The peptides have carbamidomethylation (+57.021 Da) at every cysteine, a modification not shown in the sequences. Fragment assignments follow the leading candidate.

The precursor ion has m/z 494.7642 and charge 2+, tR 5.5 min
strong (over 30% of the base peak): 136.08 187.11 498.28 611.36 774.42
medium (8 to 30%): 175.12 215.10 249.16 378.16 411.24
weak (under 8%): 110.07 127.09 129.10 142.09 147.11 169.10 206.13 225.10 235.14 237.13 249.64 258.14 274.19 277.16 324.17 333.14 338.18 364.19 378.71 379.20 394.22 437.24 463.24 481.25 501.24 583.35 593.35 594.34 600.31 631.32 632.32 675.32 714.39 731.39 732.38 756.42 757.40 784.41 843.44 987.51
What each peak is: 175.12: y1 +R, 274.19: y2 +V, 411.24: y3 +H, 498.28: y4 +S, 249.64: y4²⁺, 611.36: y5 +I, 774.42: y6 +Y, 215.10: b2 +DV, 378.16: b3 +Y, 394.22: y3-NH3, 481.25: y4-NH3, 593.35: y5-H2O, 594.34: y5-NH3, 756.42: y6-H2O, 757.40: y6-NH3, 378.71: y6-H2O²⁺, 379.20: y6-NH3²⁺, 187.11: a2, 225.10: int SH, 237.13: int HV, 249.16: int YI-CO, 277.16: int YI, 324.17: int SHV, 338.18: int ISH, 364.19: int YIS, 501.24: int YISH, 110.07: immonium H, 136.08: immonium Y
Sequences that fit:
#1 DVYISHVR (secure, 99%)
PTMs: none
Monoisotopic mass: 987.5138 Da
Precursor mass error: +0.1 ppm
Intensity explained: 91%
Bonds covered: 6 of 7
Precursor neutral mass: 987.514 Da

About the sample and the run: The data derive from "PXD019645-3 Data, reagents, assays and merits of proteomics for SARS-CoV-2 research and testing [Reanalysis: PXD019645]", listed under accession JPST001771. Sample details: material: cells. For digestion, trypsin was used. The instrument was Orbitrap Fusion Lumos.